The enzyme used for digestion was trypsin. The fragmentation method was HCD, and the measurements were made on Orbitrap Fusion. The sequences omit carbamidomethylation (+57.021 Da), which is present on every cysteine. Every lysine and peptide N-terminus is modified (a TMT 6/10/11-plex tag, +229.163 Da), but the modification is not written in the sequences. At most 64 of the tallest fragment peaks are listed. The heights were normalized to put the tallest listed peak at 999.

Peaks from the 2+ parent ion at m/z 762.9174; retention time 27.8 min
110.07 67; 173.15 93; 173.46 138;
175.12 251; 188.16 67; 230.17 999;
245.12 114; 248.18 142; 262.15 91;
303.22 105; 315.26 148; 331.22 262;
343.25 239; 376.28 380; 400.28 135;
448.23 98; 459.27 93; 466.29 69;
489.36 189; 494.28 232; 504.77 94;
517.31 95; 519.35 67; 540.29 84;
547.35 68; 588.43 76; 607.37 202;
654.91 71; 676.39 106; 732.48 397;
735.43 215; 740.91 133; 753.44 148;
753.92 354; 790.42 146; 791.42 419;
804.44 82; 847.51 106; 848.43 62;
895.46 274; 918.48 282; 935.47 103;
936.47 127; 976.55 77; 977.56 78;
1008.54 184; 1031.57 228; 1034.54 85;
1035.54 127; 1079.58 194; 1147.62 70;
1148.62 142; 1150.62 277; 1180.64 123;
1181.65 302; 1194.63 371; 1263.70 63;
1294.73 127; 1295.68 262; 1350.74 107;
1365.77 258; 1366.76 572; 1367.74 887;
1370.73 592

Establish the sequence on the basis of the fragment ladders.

A neutral mass of 1523.820 Da follows from the precursor at m/z 762.9174 with charge 2+.

The y series is read from the C-terminus and starts from water plus a proton (19.018):
y1 175.12: +156.10 = R
y2 262.15: +87.03 = S
y ion 517.31: +255.16 = maybe R + V; order not shown
y ion 790.42: +273.11 = maybe C(+57.02) + L/I, or S + W; order not shown
y ion 918.48: +128.06 = Q
y ion 1031.57: +113.09 = L/I
y ion 1194.63: +163.06 = Y
From the last y ion to the intact peptide (MH+): 330.20 = T with the terminal +229.16

b series from the N-terminal end, starting value H+ (1.007):
b1 331.22: +330.21 = T with the terminal +229.16
b2 494.28: +163.06 = Y
b3 607.37: +113.09 = L/I
b4 735.43: +128.06 = Q
b5 895.46: +160.03 = C(+57.02)
b6 1008.54: +113.08 = L/I
b7 1079.58: +71.04 = A
b8 1150.62: +71.04 = A
b9 1263.70: +113.08 = L/I
b10 1350.74: +87.04 = S
The gap from the last b ion to the whole peptide (MH+, less water) is 156.08, which corresponds to R

TYIQCIAAISR, calculated mass 1523.833 Da, is the peptide that was matched. The ladders do not distinguish L from I.

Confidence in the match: 90%
Peak annotations: 175.12 y1; 262.15 y2; 517.31 y5; 790.42 y7; 918.48 y8; 1031.57 y9; 1194.63 y10; 331.22 b1; 494.28 b2; 607.37 b3; 735.43 b4; 895.46 b5; 1008.54 b6; 1079.58 b7; 1150.62 b8; 1263.70 b9; 1350.74 b10; 245.12 y2-NH3; 303.22 a1; 466.29 a2; 753.92 precursor-H2O++; 230.17 tag ion
Probably co-isolated: LGFEDGSVLK [z=2] - 376.28 y1; 400.28 b2; 489.36 y2; 547.35 b3; 588.43 y3; 676.39 b4; 732.48 y5; 791.42 b5; 847.51 y6; 935.47 b7; 976.55 y7; 1034.54 b8; 1147.62 b9; 1180.64 y9